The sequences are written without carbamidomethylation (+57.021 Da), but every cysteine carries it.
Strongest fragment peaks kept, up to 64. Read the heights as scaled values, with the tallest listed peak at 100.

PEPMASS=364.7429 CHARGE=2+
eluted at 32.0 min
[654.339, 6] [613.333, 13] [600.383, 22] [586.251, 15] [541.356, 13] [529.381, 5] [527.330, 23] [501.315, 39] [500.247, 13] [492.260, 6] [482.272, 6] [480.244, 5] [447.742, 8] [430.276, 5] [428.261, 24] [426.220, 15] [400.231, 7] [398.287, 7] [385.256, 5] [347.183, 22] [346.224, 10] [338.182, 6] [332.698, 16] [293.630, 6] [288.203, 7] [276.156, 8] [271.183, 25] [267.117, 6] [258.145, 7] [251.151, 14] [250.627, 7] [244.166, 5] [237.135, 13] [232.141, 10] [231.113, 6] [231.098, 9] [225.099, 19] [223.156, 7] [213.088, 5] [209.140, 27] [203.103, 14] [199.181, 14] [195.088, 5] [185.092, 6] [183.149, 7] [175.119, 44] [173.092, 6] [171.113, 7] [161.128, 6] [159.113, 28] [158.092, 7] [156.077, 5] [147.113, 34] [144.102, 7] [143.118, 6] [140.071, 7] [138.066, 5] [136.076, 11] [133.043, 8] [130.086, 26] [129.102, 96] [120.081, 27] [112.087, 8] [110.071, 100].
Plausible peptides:
- KVAVVGR, 0.90
PTMs: none
Molecular formula: C32H61N11O8
Theoretical neutral mass: 727.4705 Da
Precursor error: +1.1 ppm
Explained intensity: 14%
Bonds covered: 5 of 6
Annotation:
- 175.119: y1
- 232.141: y2
- 430.276: y4
- 501.315: y5
- 600.383: y6
- 158.092: y1-17
- 112.087: R-17 immonium

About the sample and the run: Enzyme: trypsin. Fragmentation: HCD; instrument: Orbitrap Exploris 480.